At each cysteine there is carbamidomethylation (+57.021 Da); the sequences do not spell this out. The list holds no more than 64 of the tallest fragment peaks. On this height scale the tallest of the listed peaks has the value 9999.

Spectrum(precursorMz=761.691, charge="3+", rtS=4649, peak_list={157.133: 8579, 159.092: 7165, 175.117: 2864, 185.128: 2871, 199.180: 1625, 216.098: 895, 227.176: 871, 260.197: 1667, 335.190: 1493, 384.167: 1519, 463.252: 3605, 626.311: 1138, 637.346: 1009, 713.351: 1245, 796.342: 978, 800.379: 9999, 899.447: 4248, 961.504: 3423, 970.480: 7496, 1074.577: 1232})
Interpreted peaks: a2 at 157.133 | y3-H2O 2+ at 159.092 | b2 at 185.128 | internal GAS at 216.098 | y3 at 335.190 | y5 at 463.252 | y6 at 626.311 | b6 at 637.346 | y7 at 713.351 | y8 at 800.379 | y9 at 899.447 | y10 at 970.480
Putative peptide: ALPFHAPM[+15.9949]DWMAVSSYGASTK 0.55; or ALPFHAPMDWM[+15.9949]AVSSYGASTK 0.35
Too few site-determining ions to place the modification firmly.
Source protein: Hypoxanthine phosphoribosyltransferase (hpt, A0ACD4B724) | Measured neutral mass: 2282.051 Da

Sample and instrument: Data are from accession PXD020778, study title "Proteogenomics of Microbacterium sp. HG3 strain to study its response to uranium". Species: Microbacterium sp. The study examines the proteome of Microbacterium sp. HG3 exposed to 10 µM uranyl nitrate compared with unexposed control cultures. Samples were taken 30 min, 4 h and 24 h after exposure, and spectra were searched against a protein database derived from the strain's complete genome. Experimental condition: strain: HG3. Digestion: trypsin. Instrument = Q Exactive HF.